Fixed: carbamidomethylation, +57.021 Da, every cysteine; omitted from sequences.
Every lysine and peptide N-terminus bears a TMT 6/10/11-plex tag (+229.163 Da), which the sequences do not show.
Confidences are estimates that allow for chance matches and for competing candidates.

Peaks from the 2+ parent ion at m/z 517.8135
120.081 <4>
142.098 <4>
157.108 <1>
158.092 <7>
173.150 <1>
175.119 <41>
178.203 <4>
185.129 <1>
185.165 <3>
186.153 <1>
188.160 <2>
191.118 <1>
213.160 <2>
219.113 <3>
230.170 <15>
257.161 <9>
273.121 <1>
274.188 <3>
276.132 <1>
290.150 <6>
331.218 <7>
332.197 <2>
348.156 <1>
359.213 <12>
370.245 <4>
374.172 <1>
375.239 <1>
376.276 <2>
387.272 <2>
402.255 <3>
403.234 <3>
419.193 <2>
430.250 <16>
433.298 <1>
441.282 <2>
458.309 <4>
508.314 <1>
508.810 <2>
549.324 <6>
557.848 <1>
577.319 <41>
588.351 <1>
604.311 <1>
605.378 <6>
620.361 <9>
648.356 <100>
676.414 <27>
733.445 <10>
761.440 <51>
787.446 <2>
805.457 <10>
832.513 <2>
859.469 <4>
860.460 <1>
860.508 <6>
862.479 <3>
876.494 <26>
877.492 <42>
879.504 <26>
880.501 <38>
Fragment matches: 175.12 (y1), 274.19 (y2), 387.27 (y3), 458.31 (y4), 605.38 (y5), 676.41 (y6), 359.21 (b1), 430.25 (b2), 577.32 (b3), 648.36 (b4), 761.44 (b5), 860.51 (b6), 157.11 (y1-18), 158.09 (y1-17), 257.16 (y2-17), 370.25 (y3-17), 441.28 (y4-17), 588.35 (y5-17), 331.22 (a1), 402.26 (a2), 549.32 (a3), 620.36 (a4), 733.45 (a5), 832.51 (a6), 508.81 (p-18^2), 185.13 (int(AL)), 185.17 (int(LV-28)), 191.12 (int(AF-28)), 213.16 (int(LV)), 219.11 (int(AF)), 290.15 (int(AFA)), 332.20 (int(FAL)), 403.23 (int(AFAL)), 120.08 (Imm-F), 230.17 (tag ion)
Peptide call: EAFALVR
Confidence: 0.99
Elemental formula: C45[13C]4H80N11[15N]O12; Calculated mass: 1033.6123 Da; Error: +0.1 ppm; Matched intensity: 70%; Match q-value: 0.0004; Protein's organism: Mus musculus

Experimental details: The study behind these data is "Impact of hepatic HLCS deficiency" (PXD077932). Organism of origin: Mus musculus. Recorded for this sample: run type: fraction series; material: liver; genotype: Hlcs floxed; time: 24 h fasted; tmt mix: eGFP-injected control and iCre-injected Hlcs liver knockout; fraction: 3. Protein cleavage by trypsin. MS2 spectra: HCD, acquired on Orbitrap Fusion Lumos.